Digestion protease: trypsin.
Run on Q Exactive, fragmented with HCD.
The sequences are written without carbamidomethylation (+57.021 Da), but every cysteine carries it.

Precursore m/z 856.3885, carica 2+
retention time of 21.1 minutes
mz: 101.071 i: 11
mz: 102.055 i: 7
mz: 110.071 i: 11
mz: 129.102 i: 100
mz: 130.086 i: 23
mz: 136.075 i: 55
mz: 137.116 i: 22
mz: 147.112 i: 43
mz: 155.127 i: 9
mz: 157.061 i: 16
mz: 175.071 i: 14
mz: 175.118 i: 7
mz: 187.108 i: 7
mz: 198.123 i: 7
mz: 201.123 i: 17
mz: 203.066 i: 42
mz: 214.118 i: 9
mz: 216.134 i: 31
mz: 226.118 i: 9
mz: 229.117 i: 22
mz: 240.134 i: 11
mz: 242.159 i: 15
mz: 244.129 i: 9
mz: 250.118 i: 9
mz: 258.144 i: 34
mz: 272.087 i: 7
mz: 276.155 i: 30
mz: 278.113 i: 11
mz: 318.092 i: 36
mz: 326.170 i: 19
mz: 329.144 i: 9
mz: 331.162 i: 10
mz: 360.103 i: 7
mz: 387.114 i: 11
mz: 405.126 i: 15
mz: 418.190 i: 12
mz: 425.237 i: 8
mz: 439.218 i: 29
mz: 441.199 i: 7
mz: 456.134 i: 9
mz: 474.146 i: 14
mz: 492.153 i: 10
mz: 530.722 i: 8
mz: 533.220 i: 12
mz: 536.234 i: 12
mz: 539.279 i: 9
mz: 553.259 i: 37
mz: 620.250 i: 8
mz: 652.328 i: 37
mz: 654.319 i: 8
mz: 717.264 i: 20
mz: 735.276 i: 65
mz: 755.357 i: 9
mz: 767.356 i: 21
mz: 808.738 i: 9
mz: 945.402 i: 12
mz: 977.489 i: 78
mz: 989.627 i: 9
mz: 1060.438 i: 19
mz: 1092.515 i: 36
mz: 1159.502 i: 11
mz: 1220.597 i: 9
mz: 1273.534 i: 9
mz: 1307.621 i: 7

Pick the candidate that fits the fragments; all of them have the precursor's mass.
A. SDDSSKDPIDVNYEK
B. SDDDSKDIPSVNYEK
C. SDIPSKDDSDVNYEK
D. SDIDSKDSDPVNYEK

A
b and y ion matches: 22 for A, 12 for B, 13 for C and 11 for D.

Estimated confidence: high
Annotated peaks: 129.102 y1-H2O, 977.489 y8, 735.276 b7, 136.075 imm(Y), 147.112 y1, 203.066 b2, 553.259 y4, 652.328 y5, 318.092 b3, 1092.515 y9, 258.144 y2-H2O, 216.134 internal-SK, 276.155 y2, 439.218 y3, 130.086 y1-NH3, 229.117 internal-ID, 767.356 y6, 717.264 b7-H2O, 326.170 internal-DPI, 1060.438 b10, 201.123 internal-ID-CO, 405.126 b4, 175.071 a2, 474.146 b5-H2O, 945.402 b9, 418.190 internal-DSSK, 536.234 y4-NH3, 387.114 b4-H2O, 278.113 internal-NY, 1159.502 b11, 331.162 internal-SKD, 492.153 b5, 755.357 y13 2+, 250.118 internal-NY-CO, 1273.534 b12, 1220.597 y10, 244.129 internal-KD, 329.144 internal-DVN, 539.279 internal-PIDVN, 214.118 internal-VN, 425.237 internal-PIDV, 530.722 b10 2+, 620.250 b6, 654.319 y11 2+, 198.123 internal-SK-H2O, 102.055 imm(E), 441.199 internal-DPID